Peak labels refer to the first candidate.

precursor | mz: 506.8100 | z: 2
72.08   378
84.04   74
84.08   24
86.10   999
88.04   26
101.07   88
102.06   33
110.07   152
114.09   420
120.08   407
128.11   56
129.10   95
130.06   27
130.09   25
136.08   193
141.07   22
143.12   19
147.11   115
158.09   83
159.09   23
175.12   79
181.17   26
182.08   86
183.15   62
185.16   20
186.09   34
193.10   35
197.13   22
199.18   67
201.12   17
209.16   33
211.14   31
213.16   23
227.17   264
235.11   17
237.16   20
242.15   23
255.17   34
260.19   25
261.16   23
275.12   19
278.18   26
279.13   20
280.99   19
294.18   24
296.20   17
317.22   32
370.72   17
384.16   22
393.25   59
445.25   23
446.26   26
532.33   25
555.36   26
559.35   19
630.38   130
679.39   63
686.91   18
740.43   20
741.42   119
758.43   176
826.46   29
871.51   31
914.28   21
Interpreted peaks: L/I immonium at 86.10; a1 at 114.09; V immonium at 72.08; a2 at 227.17; y7 at 758.43; y6 at 630.38; y7-NH3 at 741.42; y1 at 147.11; y1-H2O at 129.10; Q immonium at 101.07; E-H2O immonium at 84.04; b2 at 255.17; E immonium at 102.06; y3 at 317.22; y8 at 871.51; y4 at 446.26; y2 at 260.19; y1-NH3 at 130.09; K-NH3 immonium at 84.08; int(LQ) at 242.15; y7-H2O at 740.43; b2-H2O at 237.16; y5 at 559.35; y7-H2O++ at 370.72
Proposed peptide: (+42.01)-VLQALEGLK
Conf.: 90%
PTMs: acetylation on the N-terminus
Protein match: Small ribosomal subunit protein eS19 (RPS19, P39019)
Location: 103-111
Species: Homo sapiens
Order not shown by the fragments: none

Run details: Sample origin: Homo sapiens. Experimental condition: material: cultured cells; medium: RPMI 1640 with 10% fetal calf serum. Proteins were cut into peptides with trypsin. Ions fragmented via HCD.